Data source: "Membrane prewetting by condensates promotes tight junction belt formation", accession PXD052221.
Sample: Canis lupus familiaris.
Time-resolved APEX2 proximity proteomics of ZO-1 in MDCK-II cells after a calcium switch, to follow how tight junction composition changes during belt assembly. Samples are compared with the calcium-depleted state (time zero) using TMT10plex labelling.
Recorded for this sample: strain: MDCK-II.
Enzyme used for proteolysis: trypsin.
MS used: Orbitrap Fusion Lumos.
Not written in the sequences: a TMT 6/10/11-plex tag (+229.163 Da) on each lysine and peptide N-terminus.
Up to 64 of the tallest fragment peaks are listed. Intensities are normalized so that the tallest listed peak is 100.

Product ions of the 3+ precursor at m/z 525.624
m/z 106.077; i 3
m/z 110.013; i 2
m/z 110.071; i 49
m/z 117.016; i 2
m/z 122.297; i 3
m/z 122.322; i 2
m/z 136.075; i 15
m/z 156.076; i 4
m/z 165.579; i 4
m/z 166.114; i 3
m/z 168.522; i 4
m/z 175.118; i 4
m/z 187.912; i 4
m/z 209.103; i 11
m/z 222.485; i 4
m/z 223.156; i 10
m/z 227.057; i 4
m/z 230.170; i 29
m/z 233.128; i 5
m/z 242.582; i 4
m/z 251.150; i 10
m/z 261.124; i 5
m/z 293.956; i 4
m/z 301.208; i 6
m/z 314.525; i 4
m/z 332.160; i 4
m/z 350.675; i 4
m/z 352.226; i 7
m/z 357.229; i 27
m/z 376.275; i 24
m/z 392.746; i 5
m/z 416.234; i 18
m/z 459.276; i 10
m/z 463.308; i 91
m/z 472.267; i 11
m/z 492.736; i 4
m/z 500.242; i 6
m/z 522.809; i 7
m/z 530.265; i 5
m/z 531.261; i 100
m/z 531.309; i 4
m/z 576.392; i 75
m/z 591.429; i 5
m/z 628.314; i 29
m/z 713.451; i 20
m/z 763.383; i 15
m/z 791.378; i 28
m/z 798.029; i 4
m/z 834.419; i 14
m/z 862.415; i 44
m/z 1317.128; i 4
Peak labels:
110.071 immonium H
136.075 immonium Y
209.103 int AH
223.156 y2-H2O++
230.170 cleaved tag
233.128 int PY-CO
251.150 int HL
261.124 int PY
301.208 b1+
332.160 int PYA
357.229 y4++
376.275 y1+
392.746 y5++
416.234 b2+
463.308 y2+
500.242 b7++
522.809 y7++
531.261 b3+
576.392 y3+
628.314 b4+
713.451 y4+
763.383 a5+
791.378 b5+
834.419 a6+
862.415 b6+
ID: ADDPYAHLSK - confident, 99%
Modifications: only the fixed ones
Elemental formula: C65[13C]8H113N15[15N]2O21
Intensity explained: 85%
Backbone bonds with an ion: 9 of 9
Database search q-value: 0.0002
Precursor neutral mass: 1573.850 Da
Residues the ladder does not order: none